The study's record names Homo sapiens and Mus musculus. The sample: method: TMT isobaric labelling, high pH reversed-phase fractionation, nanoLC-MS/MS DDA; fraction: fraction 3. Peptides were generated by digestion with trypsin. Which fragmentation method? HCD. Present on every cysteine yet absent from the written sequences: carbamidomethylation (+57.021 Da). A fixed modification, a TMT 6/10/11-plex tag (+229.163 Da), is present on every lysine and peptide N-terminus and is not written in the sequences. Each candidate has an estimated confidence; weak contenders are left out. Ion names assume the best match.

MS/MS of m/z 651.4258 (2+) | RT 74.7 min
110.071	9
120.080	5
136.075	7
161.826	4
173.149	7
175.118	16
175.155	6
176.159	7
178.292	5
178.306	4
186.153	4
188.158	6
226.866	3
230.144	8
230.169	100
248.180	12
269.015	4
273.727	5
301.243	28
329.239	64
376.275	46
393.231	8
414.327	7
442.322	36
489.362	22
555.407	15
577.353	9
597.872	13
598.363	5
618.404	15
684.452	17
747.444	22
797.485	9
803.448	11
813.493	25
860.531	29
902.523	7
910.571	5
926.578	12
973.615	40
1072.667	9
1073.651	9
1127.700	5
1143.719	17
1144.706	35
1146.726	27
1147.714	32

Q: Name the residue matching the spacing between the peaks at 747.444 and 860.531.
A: Gap 113.087: leucine or isoleucine (L/I), residue mass 113.084.

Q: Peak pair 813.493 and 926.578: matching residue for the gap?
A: The residue matching the gap of 113.085 is leucine or isoleucine (L/I), residue mass 113.084.

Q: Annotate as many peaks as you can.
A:
376.275,y1 +K
489.362,y2 +L
618.404,y3 +E
747.444,y4 +E
860.531,y5 +L
973.615,y6 +L
329.239,b1 +V
442.322,b2 +L
555.407,b3 +L
684.452,b4 +E
813.493,b5 +E
926.578,b6 +L
301.243,a1
414.327,a2
230.169,intact tag

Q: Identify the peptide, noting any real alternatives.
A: VLLEELK
Match confidence: fairly high
Lower-ranked matches: VILEELK - very low

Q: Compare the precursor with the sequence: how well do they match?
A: Taking 651.4259 as the calculated m/z, the error equals -0.1 ppm.

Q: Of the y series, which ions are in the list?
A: y1, y2, y3, y4, y5 and y6.

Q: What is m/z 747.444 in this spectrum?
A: The peak at m/z 747.444 is the ion y4, which here means the last 4 residues (EELK), charge 1+.